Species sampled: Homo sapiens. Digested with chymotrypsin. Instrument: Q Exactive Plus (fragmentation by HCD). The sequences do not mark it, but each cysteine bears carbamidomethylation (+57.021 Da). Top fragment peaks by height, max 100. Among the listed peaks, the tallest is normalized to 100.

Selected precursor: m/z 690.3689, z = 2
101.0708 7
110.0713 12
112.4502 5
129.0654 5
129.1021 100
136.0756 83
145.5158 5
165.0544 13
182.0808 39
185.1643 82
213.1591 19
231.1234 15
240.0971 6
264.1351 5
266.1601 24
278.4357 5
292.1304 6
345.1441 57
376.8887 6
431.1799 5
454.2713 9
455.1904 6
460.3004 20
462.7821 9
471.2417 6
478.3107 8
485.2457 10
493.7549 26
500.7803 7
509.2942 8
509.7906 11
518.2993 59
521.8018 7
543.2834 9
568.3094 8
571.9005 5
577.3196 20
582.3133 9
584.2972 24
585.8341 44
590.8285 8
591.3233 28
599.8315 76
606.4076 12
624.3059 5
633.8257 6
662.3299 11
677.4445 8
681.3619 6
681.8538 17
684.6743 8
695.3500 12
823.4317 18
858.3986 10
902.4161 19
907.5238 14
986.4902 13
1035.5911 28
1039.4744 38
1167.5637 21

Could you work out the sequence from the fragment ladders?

The precursor appears at m/z 690.3689 with charge 2+; its neutral mass is 1378.723 Da.

The y ladder begins at 19.018 (water plus a proton) and is read from the C-terminus:
y1 182.0808: +163.0630 = Y
y2 345.1441: +163.0633 = Y
y? 902.4161: +557.2720 = a stretch of undetermined residues
y? 1039.4744: +137.0583 = H
y? 1167.5637: +128.0893 = K
From the last y ion to the whole peptide (MH+): 212.17 = a gap that may be L/I + V (this step gives no order)

b-ion ladder, read starting at the N-terminus, from a single proton (1.007):
b2 213.1591: +212.1518 = a gap that may be L/I + V (this step gives no order)
b4 478.3107: +265.1516 = a gap that may be H + K (this step gives no order)
b5 606.4076: +128.0969 = K
b6 677.4445: +71.0369 = A
b8 907.5238: +230.0793 = a gap that may be E + T (this step gives no order)
b9 1035.5911: +128.0673 = Q
MH+ less water exceeds the last b ion by 326.13, corresponding to a mass that would fit Y + Y

Result: [212.1518 Da]KHKA[230.0793 Da]QYY, incomplete where a mass is shown.

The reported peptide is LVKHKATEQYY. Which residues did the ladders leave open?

LV accounts for the 212.1518 gap (calc. 212.152).
TE accounts for the 230.0793 gap (calc. 230.090).
Its calculated mass is 1378.725 Da, and the precursor gives 1378.723.

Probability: 99%
Explained peaks:
imm. Q 101.0708
imm. H 110.0713
imm. Y 136.0756
y1 182.0808
a2 185.1643
b2 213.1591
int(QY-CO) 264.1351
int(KH) 266.1601
int(QY) 292.1304
y2 345.1441
b8 2+ 454.2713
y3-H2O 455.1904
b4-H2O 460.3004
b4 478.3107
b9-H2O 2+ 509.2942
b9-NH3 2+ 509.7906
b9 2+ 518.2993
y9 2+ 584.2972
b10-H2O 2+ 590.8285
b10-NH3 2+ 591.3233
b10 2+ 599.8315
b5 606.4076
y10 2+ 633.8257
b6 677.4445
precursor-H2O 2+ 681.3619
precursor-NH3 2+ 681.8538
y7 902.4161
b8 907.5238
b9 1035.5911
y8 1039.4744
y9 1167.5637